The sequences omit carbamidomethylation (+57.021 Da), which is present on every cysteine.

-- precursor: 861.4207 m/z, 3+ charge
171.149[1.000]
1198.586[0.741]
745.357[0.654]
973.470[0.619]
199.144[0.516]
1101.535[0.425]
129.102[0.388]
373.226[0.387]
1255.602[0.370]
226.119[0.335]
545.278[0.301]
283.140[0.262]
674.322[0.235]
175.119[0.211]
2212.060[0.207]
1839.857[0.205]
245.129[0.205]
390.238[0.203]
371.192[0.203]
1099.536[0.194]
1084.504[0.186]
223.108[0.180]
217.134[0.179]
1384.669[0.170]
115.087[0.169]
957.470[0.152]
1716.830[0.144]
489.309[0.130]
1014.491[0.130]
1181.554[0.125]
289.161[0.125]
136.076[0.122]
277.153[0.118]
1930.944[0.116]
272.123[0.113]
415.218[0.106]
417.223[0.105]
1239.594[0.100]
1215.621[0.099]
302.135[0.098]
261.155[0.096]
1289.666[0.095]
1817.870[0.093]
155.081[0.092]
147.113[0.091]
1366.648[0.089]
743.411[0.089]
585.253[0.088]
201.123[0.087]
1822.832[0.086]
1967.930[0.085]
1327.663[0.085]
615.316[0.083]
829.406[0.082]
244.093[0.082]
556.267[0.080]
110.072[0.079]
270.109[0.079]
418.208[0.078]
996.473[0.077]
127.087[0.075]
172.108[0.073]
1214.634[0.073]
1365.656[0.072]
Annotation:
y1	175.119
y2	289.161
y3	417.223
y4	545.278
y5	674.322
y6	745.357
y8	973.470
y9	1101.535
y10	1198.586
y11	1255.602
y16	1839.857
y17	1967.930
y19	2212.060
b2	199.144
b4	371.192
b6	615.316
b7	743.411
b12	1327.663
b13	1384.669
y9-NH3	1084.504
y10-NH3	1181.554
y12-H2O	1365.656
y16-NH3	1822.832
b13-H2O	1366.648
a2	171.149
internal GP-CO	127.087
internal GP	155.081
internal PF-CO	217.134
internal PQ	226.119
internal PF	245.129
internal GDP	270.109
internal VGD	272.123
internal QGP	283.140
internal PFK	373.226
internal PETEQ	585.253
Best match: VVGDPFKPETEQGPQIDAEQQNR 99%
PTMs: none | Calculated monoisotopic mass: 2581.2409 Da | Mass error: -0.2 ppm | Matched intensity: 71% | Bonds covered: 14 of 22 | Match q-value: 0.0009 | Taxon: Spodoptera frugiperda | Order taken from the database: G3-D4, P5-F6, P8-Q12, I16-D17

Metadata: The study's record names Spodoptera frugiperda and Trichoplusia ni. Recorded for this sample: strain: Sf21; material: cells; extract: tryptic peptides, high pH reversed-phase prefractionated; method: MaxQuant Andromeda peak list, HCD FTMS. The proteins were cleaved with trypsin. Multiply charged fragments may be listed at their singly charged m/z, since the data were charge-deconvoluted.